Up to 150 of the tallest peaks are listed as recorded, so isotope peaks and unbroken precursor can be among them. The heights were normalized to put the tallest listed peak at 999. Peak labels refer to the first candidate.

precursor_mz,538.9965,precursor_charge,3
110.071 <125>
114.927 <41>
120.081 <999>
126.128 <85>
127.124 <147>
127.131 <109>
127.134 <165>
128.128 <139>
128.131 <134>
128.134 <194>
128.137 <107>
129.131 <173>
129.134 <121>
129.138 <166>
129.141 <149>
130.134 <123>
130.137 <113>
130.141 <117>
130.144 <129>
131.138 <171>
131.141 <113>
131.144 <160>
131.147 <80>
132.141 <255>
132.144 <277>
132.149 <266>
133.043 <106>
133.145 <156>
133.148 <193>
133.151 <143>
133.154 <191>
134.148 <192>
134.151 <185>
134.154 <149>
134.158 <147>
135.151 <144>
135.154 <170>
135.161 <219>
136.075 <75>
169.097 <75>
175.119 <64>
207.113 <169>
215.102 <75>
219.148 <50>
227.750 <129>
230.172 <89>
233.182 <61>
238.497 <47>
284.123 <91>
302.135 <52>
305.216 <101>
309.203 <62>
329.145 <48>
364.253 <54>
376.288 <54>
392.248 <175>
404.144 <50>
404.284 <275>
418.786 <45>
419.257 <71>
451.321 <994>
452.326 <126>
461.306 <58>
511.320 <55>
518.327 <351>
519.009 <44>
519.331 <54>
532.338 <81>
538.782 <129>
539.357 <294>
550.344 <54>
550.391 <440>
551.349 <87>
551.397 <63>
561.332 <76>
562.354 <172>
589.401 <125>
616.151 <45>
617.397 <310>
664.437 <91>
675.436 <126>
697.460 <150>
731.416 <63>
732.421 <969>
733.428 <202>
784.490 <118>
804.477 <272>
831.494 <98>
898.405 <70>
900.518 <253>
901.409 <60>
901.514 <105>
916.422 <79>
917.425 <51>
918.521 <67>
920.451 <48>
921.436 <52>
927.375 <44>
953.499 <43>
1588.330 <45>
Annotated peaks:
m/z 451.321: y1
m/z 550.391: y2
m/z 697.460: y3
m/z 784.490: y4
m/z 404.284: b1
m/z 461.306: b2
m/z 518.327: b3
m/z 617.397: b4
m/z 732.421: b5
m/z 831.494: b6
m/z 918.521: b7
m/z 900.518: b7-H2O
m/z 376.288: a1
m/z 589.401: a4
m/z 215.102: VD internal
m/z 284.123: DVS-H2O internal
m/z 302.135: DVS internal
m/z 329.145: GGVD internal
m/z 120.081: immonium F
m/z 305.216: whole tag
m/z 126.128: reporter ion
m/z 127.124: reporter ion
m/z 127.131: reporter ion
m/z 127.134: reporter ion
m/z 128.128: reporter ion
m/z 128.131: reporter ion
m/z 128.134: reporter ion
m/z 128.137: reporter ion
m/z 129.131: reporter ion
m/z 129.134: reporter ion
m/z 129.138: reporter ion
m/z 129.141: reporter ion
m/z 130.134: reporter ion
m/z 130.137: reporter ion
m/z 130.141: reporter ion
m/z 130.144: reporter ion
m/z 131.138: reporter ion
m/z 131.141: reporter ion
m/z 131.144: reporter ion
m/z 131.147: reporter ion
m/z 132.141: reporter ion
m/z 132.144: reporter ion
m/z 132.149: reporter ion
m/z 133.145: reporter ion
m/z 133.148: reporter ion
m/z 133.151: reporter ion
m/z 133.154: reporter ion
m/z 134.148: reporter ion
m/z 134.151: reporter ion
m/z 134.154: reporter ion
m/z 134.158: reporter ion
m/z 135.151: reporter ion
m/z 135.154: reporter ion
m/z 135.161: reporter ion
m/z 452.326: y1 M+1
m/z 519.331: b3 M+1
m/z 551.397: y2 M+1
m/z 733.428: b5 M+1
m/z 901.514: b7-H2O M+1
Proposed peptides: {"(+304.21)-VGGVDVSFVK(+304.21)": "very high, 99%"}
PTMs: a TMTpro tag on the N-terminus and a TMTpro tag on K10; Chemical formula: C62[13C]14H125N13[15N]4O20; Precursor error: +2.4 ppm; Share of listed intensity explained: 76%; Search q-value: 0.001; From protein: Endonuclease V (ENDOV, Q8N8Q3); Species: Homo sapiens

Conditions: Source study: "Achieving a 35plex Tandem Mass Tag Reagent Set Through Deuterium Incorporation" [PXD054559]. The sample analysed here came from Homo sapiens. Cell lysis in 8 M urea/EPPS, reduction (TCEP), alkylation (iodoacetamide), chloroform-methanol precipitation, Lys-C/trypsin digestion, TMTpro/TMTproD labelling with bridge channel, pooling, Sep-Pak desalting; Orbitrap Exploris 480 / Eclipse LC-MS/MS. Conditions of this sample: material: cells. Proteolysis: trypsin. The peptide ions were fragmented by HCD.